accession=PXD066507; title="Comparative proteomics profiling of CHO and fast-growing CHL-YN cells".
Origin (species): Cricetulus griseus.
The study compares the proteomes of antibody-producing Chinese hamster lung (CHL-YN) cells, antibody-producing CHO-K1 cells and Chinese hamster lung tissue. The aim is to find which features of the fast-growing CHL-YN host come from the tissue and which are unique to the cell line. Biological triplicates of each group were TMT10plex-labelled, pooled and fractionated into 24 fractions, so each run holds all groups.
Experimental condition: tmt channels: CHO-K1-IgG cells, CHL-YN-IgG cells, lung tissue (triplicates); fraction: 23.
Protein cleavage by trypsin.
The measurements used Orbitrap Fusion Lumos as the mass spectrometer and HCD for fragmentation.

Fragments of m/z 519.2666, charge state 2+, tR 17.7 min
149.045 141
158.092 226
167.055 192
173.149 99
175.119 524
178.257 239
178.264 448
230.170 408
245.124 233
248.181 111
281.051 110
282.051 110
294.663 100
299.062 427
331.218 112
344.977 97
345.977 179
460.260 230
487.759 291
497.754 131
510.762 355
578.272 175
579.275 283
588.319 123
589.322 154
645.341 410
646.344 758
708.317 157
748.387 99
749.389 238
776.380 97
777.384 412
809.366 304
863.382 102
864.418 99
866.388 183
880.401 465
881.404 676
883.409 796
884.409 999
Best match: (tmt)-TEQGMSR 99%
Modified residues: a TMT 6/10/11-plex tag on the N-terminus; Intensity explained: 23%; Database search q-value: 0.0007; Stretches of unproven order: none
What each peak is: {"158.092": "y1-NH3", "175.119": "y1", "230.170": "tag ion", "245.124": "y2-NH3", "331.218": "b1", "460.260": "b2", "578.272": "y5", "588.319": "b3", "645.341": "b4", "748.387": "a5", "776.380": "b5"}